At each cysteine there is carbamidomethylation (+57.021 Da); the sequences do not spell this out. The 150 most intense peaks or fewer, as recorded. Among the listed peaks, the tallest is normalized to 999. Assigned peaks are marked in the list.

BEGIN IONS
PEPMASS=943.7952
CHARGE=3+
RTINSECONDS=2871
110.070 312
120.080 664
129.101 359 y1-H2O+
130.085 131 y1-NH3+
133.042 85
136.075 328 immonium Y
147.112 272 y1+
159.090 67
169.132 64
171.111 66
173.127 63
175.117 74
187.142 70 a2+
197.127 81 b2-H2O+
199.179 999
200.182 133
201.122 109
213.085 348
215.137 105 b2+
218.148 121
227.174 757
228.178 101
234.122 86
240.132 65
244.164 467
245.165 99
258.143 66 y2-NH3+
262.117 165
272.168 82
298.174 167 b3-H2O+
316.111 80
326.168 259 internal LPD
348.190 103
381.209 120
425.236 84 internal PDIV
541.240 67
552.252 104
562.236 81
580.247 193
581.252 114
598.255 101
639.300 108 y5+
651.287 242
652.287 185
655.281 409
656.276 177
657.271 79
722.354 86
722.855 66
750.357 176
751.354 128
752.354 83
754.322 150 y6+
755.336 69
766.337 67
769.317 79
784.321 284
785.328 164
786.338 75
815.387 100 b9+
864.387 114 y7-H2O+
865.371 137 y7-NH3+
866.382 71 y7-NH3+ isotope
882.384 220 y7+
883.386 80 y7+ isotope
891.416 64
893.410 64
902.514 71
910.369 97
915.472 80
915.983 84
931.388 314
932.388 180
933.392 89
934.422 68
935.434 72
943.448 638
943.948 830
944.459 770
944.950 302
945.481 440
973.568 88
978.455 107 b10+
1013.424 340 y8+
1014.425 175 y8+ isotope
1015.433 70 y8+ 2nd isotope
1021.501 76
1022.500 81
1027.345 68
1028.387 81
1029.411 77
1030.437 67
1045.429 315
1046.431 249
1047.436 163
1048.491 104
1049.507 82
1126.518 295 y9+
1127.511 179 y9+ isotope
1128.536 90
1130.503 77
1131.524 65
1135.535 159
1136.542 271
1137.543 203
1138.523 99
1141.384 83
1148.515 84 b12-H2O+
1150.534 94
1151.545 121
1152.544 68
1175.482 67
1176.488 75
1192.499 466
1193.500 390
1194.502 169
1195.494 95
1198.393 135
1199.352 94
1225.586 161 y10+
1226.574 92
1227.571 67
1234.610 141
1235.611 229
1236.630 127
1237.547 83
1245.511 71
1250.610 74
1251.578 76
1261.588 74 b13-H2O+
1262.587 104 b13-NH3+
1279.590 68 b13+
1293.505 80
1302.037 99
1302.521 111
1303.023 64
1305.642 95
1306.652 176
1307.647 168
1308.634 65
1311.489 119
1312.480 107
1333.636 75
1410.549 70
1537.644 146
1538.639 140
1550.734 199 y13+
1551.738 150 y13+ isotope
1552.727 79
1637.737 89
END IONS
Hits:
  LTTAANAGDYSTLPDIVLMQDNSYQK, 90%
Molecular formula: C122H193N31O44S | Mass error: +3.5 ppm | Cleavages seen: 11 of 25 | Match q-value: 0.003 | Neutral mass: 2828.364 Da | Order not shown by the fragments: L1-T2, T3-D9, S11-L13, P14-I16, N22-Q25

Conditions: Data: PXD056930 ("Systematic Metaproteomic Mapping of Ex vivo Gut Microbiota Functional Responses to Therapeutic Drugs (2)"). Sample conditions: organism: human gut metagenome; material: feces (ex vivo cultured gut microbiota). Protease for the digest: trypsin. The instrument was Orbitrap Exploris 480, and the fragmentation method was HCD.